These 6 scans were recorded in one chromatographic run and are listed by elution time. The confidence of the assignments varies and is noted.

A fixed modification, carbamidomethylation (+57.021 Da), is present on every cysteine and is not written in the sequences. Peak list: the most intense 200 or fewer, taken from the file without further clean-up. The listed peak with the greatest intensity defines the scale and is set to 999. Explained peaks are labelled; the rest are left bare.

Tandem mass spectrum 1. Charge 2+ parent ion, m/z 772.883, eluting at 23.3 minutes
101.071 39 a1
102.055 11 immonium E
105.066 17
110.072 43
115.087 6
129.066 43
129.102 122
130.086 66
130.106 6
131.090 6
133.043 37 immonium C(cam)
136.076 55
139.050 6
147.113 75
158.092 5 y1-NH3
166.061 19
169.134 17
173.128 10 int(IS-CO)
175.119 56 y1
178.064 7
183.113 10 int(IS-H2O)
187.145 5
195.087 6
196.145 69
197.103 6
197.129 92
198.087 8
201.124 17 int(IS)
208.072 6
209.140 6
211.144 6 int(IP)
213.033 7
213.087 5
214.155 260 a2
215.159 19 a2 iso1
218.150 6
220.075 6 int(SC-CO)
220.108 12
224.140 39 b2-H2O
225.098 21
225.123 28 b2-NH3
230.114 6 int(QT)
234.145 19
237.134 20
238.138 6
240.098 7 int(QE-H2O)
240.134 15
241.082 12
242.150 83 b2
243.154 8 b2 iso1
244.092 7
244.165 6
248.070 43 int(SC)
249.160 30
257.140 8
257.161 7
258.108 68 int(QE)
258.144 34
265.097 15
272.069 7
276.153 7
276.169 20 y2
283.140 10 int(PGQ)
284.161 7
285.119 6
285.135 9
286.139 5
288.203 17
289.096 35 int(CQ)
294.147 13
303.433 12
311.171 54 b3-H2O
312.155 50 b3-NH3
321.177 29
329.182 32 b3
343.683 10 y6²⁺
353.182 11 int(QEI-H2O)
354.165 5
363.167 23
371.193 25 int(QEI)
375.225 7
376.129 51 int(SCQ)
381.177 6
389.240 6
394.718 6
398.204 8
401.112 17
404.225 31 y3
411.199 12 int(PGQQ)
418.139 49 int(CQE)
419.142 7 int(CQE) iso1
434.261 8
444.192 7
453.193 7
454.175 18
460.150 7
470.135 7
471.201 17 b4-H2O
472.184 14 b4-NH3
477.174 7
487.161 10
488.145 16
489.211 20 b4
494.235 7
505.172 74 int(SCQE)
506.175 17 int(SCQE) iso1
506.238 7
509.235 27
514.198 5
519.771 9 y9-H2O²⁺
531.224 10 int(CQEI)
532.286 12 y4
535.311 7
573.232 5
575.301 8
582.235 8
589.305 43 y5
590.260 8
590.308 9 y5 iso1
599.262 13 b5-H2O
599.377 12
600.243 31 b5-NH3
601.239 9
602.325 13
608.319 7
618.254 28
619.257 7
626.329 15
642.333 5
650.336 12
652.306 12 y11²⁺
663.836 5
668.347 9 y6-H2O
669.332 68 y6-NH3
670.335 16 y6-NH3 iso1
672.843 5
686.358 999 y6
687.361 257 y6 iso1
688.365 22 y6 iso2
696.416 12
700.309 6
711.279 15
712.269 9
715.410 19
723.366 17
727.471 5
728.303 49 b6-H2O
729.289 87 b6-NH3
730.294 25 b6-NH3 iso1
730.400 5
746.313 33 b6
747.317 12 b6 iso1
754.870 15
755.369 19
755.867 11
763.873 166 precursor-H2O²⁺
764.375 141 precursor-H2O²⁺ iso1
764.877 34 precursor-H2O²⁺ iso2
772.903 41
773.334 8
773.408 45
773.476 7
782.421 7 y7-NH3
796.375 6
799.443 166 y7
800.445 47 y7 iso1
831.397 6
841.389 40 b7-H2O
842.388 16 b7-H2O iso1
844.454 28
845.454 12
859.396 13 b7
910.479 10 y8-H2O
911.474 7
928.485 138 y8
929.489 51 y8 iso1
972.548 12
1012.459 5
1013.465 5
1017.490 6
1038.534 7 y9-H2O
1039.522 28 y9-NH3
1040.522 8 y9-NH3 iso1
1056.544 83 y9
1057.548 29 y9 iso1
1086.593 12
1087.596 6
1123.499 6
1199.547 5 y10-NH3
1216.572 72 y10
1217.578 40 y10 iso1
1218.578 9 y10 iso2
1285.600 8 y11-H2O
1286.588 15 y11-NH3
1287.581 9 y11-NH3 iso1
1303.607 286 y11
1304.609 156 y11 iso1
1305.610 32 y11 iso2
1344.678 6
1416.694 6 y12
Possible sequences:
1. QISCQEIPGQQTR | high, 90%

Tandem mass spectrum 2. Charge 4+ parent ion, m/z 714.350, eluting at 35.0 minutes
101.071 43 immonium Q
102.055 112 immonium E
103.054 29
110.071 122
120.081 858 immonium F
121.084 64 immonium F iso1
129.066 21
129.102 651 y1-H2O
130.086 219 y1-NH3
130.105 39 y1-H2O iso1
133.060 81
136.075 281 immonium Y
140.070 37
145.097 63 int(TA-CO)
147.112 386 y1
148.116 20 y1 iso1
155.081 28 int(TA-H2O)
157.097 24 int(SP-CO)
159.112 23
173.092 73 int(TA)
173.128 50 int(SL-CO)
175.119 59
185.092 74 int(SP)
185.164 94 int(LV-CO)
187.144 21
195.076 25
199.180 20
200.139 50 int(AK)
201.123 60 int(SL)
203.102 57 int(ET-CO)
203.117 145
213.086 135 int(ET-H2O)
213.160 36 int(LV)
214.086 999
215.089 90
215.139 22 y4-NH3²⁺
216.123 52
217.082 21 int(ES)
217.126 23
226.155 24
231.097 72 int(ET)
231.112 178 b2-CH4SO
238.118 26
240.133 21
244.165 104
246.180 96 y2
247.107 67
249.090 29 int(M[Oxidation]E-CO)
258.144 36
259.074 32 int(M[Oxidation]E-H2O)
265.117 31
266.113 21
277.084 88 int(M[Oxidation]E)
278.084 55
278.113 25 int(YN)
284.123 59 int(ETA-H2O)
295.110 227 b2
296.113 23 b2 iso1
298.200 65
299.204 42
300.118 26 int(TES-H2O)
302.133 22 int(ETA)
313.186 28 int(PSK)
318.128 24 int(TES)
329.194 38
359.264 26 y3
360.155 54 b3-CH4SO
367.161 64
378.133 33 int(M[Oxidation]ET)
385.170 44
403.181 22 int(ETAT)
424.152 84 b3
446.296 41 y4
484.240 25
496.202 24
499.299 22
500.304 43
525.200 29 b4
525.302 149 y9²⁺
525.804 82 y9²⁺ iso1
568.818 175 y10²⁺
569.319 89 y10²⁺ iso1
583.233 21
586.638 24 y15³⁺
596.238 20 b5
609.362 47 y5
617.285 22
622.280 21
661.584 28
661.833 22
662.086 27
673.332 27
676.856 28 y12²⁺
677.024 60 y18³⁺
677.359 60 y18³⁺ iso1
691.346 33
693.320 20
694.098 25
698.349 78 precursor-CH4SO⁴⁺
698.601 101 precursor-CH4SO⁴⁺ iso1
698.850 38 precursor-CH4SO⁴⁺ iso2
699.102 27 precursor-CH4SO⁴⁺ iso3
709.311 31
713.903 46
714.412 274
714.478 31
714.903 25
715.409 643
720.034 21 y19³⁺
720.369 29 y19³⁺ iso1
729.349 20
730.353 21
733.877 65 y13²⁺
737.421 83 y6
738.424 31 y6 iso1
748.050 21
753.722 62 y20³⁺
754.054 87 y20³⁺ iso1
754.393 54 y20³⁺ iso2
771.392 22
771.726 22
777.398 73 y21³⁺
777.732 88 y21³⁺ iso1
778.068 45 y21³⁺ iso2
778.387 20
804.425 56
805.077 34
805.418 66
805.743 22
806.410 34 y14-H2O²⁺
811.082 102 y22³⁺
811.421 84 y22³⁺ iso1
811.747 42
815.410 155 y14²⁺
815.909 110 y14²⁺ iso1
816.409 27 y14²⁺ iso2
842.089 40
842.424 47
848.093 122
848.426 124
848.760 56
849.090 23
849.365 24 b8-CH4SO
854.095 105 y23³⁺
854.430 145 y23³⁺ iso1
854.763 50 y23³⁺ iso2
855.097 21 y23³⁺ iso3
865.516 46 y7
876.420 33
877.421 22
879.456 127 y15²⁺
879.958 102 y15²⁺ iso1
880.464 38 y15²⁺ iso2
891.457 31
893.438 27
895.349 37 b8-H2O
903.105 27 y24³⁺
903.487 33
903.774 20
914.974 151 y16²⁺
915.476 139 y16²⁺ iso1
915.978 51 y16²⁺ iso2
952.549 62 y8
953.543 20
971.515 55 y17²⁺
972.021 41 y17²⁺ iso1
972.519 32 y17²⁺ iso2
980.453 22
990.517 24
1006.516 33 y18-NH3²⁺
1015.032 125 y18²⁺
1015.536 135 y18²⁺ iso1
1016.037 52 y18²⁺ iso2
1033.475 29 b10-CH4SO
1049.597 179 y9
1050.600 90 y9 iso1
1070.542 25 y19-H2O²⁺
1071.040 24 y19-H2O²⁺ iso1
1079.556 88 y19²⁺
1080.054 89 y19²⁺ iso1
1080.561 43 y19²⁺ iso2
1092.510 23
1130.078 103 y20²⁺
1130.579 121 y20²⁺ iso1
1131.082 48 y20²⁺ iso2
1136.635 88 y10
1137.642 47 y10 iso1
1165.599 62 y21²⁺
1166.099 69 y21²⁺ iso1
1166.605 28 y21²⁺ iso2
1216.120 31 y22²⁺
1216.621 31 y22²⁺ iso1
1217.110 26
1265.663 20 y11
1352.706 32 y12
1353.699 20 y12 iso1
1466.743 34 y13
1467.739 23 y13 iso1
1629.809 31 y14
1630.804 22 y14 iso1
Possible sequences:
1. FM[Oxidation]ETATESLAKYNSESPSKQYSLVK | very high, 99%

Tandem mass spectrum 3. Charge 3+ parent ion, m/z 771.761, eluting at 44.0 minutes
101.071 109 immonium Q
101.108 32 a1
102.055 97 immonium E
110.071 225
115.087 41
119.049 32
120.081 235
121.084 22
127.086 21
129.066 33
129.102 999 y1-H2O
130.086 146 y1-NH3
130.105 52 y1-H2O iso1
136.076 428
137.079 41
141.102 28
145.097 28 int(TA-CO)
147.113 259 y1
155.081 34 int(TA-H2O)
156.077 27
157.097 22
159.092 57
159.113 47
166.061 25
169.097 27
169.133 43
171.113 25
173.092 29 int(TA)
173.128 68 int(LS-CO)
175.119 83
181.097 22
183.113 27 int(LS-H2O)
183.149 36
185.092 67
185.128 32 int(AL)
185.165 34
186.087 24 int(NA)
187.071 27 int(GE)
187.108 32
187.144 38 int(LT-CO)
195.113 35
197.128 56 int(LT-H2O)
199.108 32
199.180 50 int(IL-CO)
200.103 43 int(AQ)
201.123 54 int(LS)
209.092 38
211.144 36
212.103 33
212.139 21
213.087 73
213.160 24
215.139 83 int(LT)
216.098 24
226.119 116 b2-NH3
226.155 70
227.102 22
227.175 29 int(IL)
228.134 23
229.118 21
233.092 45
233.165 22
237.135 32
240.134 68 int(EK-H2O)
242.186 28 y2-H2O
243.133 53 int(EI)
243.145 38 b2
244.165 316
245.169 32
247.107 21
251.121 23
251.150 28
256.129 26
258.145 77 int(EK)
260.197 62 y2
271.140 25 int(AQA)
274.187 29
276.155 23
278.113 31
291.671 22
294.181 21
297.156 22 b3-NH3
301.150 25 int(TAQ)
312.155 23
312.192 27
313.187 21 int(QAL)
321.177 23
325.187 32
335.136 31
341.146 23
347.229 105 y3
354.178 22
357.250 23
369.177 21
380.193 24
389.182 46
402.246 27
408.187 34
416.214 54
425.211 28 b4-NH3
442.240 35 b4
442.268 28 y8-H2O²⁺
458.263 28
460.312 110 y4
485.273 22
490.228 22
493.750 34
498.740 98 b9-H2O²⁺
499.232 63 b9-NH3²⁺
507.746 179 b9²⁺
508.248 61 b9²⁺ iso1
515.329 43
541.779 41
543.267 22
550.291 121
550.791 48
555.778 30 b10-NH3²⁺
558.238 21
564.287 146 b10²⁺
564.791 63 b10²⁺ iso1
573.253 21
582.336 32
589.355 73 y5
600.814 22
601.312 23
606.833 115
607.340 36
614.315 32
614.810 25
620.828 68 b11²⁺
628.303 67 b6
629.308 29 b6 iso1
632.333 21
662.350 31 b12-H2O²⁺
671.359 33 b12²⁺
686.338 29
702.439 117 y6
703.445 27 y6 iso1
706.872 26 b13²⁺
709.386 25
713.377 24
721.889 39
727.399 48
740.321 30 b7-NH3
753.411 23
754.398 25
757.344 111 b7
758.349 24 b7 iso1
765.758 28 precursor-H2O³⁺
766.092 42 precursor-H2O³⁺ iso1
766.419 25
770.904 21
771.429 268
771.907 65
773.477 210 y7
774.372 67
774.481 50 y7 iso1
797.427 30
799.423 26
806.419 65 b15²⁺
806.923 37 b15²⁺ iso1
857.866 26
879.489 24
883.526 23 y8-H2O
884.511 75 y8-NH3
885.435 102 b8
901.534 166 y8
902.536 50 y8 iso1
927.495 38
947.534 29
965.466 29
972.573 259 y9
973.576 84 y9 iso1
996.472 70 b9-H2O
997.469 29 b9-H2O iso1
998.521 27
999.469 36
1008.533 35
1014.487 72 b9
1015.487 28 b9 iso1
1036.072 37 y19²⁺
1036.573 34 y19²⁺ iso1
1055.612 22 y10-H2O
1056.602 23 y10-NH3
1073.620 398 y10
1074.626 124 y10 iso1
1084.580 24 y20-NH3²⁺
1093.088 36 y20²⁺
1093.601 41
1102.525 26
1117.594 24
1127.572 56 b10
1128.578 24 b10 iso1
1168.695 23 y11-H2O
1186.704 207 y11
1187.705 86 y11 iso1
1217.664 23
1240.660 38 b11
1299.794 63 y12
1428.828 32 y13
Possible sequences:
1. KNAQGEEKEILTAQALELSLK | very high, 99%

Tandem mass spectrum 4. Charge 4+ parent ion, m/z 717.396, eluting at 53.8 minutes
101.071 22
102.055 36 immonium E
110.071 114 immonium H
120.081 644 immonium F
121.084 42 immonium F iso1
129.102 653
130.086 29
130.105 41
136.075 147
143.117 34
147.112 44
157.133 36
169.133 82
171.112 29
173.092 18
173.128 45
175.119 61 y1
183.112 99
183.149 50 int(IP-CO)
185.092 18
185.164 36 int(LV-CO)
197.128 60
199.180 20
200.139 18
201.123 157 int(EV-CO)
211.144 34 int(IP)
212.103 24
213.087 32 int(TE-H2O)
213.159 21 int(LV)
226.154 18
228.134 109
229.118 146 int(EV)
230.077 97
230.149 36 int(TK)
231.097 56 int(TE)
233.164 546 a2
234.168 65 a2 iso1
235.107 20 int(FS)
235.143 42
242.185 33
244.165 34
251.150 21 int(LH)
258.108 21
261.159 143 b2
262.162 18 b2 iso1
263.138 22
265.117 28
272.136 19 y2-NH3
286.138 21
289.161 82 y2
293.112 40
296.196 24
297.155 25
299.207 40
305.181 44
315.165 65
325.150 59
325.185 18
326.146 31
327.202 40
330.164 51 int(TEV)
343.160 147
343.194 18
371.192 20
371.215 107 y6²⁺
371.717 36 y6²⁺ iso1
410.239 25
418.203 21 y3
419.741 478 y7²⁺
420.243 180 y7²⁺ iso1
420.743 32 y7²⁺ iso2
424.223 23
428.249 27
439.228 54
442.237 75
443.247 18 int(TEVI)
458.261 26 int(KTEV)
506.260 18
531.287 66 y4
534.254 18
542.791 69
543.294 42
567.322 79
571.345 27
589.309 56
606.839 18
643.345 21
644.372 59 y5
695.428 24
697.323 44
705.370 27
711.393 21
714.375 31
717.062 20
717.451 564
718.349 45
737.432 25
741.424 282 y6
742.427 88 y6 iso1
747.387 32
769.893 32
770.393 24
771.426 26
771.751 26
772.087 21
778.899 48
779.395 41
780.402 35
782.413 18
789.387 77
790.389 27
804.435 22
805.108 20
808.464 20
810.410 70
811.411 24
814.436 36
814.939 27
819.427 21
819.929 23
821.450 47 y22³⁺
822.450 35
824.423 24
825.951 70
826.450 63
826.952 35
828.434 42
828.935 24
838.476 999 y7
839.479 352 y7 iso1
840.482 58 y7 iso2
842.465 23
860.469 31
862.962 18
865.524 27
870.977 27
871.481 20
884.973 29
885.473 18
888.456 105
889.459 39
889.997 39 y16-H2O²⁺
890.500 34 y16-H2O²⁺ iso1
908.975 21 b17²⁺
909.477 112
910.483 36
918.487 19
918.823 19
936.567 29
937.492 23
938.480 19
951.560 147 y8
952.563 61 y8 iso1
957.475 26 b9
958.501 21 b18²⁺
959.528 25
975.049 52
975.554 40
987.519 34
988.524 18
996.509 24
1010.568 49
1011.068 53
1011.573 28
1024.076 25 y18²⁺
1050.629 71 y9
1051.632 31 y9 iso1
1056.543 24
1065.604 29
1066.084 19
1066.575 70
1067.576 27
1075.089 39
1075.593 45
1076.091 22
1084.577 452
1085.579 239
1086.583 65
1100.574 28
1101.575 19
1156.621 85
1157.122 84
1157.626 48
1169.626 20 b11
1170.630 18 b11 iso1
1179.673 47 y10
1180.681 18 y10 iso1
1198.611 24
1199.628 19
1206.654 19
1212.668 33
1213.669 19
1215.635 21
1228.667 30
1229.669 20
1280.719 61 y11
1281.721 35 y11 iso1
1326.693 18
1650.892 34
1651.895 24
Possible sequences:
1. LFSGSNTLHLVSTTKTEVIPPLIENR | very high, 99%

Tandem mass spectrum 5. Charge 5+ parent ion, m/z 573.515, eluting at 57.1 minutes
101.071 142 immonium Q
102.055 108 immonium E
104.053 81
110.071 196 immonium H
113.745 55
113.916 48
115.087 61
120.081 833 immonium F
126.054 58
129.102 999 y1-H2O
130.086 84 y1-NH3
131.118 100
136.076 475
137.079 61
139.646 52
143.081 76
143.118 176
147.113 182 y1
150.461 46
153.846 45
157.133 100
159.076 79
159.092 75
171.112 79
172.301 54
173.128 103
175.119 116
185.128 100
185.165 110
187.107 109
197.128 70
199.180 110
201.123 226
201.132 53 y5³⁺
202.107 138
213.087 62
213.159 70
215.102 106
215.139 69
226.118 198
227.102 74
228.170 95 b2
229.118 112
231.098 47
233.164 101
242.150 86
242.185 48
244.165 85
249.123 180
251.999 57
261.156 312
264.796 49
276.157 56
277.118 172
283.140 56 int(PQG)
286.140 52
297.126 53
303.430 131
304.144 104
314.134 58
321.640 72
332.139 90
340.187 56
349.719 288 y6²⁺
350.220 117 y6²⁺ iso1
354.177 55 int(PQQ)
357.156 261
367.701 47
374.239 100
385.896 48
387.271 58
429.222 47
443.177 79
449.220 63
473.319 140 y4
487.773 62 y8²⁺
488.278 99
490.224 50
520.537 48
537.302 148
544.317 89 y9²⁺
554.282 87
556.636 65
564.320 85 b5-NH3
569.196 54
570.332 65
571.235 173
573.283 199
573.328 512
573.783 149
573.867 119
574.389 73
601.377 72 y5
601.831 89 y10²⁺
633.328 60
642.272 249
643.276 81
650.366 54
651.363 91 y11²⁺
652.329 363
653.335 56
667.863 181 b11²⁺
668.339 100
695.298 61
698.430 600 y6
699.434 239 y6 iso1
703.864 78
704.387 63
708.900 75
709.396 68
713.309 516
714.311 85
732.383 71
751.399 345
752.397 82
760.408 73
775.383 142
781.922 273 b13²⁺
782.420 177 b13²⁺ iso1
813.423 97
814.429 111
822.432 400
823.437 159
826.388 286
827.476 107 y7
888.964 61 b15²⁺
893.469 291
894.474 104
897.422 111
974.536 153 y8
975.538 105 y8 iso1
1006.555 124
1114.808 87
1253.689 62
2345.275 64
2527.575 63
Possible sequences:
1. VKPQQLVQHFEIDVDIFEPQGIRK | high, 90%

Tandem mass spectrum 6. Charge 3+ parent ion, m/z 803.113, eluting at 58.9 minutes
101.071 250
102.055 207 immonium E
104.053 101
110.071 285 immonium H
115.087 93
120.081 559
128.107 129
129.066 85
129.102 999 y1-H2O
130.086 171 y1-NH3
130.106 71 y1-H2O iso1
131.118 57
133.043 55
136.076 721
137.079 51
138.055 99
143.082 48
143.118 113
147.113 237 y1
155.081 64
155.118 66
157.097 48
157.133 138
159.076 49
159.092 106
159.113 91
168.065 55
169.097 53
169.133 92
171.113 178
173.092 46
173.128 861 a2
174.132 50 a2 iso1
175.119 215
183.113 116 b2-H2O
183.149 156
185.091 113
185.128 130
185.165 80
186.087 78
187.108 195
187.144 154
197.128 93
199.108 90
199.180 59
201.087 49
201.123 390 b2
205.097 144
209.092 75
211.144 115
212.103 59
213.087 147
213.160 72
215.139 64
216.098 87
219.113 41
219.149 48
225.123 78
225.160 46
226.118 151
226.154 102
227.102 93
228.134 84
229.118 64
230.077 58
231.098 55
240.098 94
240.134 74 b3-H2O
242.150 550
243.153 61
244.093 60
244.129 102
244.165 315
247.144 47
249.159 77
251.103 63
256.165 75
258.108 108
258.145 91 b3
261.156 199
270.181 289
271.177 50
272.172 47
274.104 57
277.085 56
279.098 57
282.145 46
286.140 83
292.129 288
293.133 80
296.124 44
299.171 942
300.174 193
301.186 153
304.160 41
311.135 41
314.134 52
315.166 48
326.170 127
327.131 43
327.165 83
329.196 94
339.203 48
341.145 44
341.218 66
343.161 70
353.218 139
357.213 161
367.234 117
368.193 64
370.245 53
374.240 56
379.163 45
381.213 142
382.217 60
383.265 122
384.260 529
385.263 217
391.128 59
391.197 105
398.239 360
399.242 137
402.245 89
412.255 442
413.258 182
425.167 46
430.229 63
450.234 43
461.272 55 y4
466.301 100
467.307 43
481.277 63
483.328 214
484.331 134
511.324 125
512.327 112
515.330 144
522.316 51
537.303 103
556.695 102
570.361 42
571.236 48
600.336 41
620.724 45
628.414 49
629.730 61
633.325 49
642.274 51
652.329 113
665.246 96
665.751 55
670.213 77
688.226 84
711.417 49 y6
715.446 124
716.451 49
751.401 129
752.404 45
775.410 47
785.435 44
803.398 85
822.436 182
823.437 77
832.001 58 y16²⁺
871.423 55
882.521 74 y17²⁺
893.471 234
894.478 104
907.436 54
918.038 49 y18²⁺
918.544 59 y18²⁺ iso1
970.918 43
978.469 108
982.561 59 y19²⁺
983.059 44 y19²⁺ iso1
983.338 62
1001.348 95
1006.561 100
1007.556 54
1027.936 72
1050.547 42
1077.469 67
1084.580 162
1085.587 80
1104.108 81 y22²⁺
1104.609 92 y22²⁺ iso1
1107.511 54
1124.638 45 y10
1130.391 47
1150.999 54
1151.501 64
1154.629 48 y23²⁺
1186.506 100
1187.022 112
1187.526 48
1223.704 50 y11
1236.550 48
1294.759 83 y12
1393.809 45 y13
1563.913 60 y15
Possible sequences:
1. VTGDAEATVGLVAVDKAVHILNSK | low, 55%

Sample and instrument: For digestion, trypsin was used. Source instrument: Q Exactive HF-X.